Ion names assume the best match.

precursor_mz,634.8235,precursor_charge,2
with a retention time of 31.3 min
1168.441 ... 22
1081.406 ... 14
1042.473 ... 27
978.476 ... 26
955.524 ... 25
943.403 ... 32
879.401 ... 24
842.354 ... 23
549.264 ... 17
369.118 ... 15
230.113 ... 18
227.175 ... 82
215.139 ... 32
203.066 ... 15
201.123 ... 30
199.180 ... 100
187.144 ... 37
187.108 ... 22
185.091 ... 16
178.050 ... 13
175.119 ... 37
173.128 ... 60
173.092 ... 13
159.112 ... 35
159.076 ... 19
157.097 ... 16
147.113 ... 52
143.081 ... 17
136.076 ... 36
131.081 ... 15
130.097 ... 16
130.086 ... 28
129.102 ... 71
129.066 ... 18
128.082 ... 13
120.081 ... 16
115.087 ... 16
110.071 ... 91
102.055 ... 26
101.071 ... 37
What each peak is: 147.113 is y_1 +K | 842.354 is y_8 | 943.403 is y_9 +T | 1042.473 is y_10 +V | 227.175 is b_2 +LI | 129.102 is y_1-H2O | 130.086 is y_1-NH3 | 879.401 is y_9-CH4SO | 978.476 is y_10-CH4SO | 199.180 is a_2
Peptide: LIVTSATM(+15.99)DSSK
Confidence: 90%
Could also be: n/a
Modified residues: oxidation on M8
Formula: C52H93N13O21S
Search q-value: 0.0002
Protein match: RNA helicase (Prp16, Q9VY54)
Observed mass: 1267.632 Da

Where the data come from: The sample under study is from Drosophila melanogaster. Proteolytic enzyme: trypsin. The peptide ions were fragmented by HCD; the mass spectrometer was Q Exactive.